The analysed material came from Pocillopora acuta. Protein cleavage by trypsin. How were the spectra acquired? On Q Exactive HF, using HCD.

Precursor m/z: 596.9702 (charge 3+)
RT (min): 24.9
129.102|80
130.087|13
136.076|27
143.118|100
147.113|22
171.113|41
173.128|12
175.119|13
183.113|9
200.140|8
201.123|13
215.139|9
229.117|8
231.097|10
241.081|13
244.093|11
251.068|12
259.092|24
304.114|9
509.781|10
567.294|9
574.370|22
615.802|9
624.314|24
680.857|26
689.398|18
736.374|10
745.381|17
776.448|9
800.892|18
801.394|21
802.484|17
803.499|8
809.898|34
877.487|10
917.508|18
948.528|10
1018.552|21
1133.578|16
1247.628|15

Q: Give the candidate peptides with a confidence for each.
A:
  AVEELNDTDLDGRTIK (high, 99%)

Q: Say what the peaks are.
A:
* 147.11 = y1
* 574.37 = y5
* 689.40 = y6
* 802.48 = y7
* 917.51 = y8
* 1018.55 = y9
* 509.78 = y9²⁺
* 1133.58 = y10
* 567.29 = y10²⁺
* 1247.63 = y11
* 624.31 = y11²⁺
* 680.86 = y12²⁺
* 745.38 = y13²⁺
* 809.90 = y14²⁺
* 171.11 = b2
* 129.10 = y1-H2O
* 130.09 = y1-NH3
* 615.80 = y11-NH3²⁺
* 736.37 = y13-H2O²⁺
* 800.89 = y14-H2O²⁺
* 801.39 = y14-NH3²⁺
* 143.12 = a2
* 201.12 = int(VE-CO)
* 215.14 = int(TI)
* 229.12 = int(VE)
* 231.10 = int(EE-CO)
* 241.08 = int(EE-H2O)
* 259.09 = int(EE)

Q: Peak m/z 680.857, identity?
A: The peak at m/z 680.857 is y12²⁺: the last 12 residues (LNDTDLDGRTIK), charge 2+.

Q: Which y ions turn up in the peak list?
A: y1, y5, y6, y7, y8, y9, y10, y11, y12, y13 and y14.

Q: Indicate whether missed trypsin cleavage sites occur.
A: Missed after R13; count 1.